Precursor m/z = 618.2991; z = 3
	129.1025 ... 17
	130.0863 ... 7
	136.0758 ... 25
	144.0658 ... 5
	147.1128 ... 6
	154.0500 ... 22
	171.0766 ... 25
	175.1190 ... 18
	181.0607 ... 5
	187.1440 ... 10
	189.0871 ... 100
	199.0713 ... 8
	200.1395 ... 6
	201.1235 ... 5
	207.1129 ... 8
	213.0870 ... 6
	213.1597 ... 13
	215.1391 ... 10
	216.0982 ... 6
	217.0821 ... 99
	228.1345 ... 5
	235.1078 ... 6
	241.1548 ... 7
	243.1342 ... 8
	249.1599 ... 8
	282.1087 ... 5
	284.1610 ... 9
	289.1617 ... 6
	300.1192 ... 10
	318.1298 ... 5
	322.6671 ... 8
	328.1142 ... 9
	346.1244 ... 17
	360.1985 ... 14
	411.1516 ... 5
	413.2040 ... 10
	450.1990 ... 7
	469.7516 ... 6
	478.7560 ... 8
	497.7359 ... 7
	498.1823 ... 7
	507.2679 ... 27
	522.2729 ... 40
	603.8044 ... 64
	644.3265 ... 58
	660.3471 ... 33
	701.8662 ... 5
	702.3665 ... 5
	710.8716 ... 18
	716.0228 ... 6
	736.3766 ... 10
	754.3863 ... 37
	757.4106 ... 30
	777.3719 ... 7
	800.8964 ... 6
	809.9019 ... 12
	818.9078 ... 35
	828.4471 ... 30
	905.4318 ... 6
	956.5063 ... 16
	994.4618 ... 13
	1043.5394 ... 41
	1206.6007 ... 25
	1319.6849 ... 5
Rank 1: SEESTLYSQAIHFANR 0.99
Modifications: none
Formula: C80H121N23O28
Calculated monoisotopic mass: 1851.8751 Da
Precursor error: +0.2 ppm
Matched intensity: 76%
Bonds covered: 14 of 15
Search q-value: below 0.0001
Protein: SET domain binding factor, isoform A (Sbf, Q9VGH9)
Observed mass: 1851.875 Da
Stretches of unproven order: S1-E2
Peak labels: 136.0758: immonium Y, 175.1190: y1, 187.1440: int TL-CO, 189.0871: a2, 199.0713: b2-H2O, 215.1391: int TL, 216.0982: int SQ, 217.0821: b2, 289.1617: y2, 318.1298: a3, 322.6671: y5 2+, 328.1142: b3-H2O, 346.1244: b3, 360.1985: y3, 450.1990: int YSQA, 478.7560: y8 2+, 507.2679: y4, 522.2729: y9 2+, 603.8044: y10 2+, 644.3265: y5, 660.3471: y11 2+, 701.8662: y12-H2O 2+, 702.3665: y12-H2O 2+ 13C, 710.8716: y12 2+, 754.3863: y13 2+, 757.4106: y6, 809.9019: y14-H2O 2+, 818.9078: y14 2+, 828.4471: y7, 956.5063: y8, 1043.5394: y9, 1206.6007: y10, 1319.6849: y11

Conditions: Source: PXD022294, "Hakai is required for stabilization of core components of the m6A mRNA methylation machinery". Sample source (organism): Drosophila melanogaster. Conditions of this sample: strain: S2R+; material: cells; genotype: control knockdown (lacZ dsRNA). Protease for the digest: trypsin. Data were collected with HCD fragmentation on Q Exactive Plus.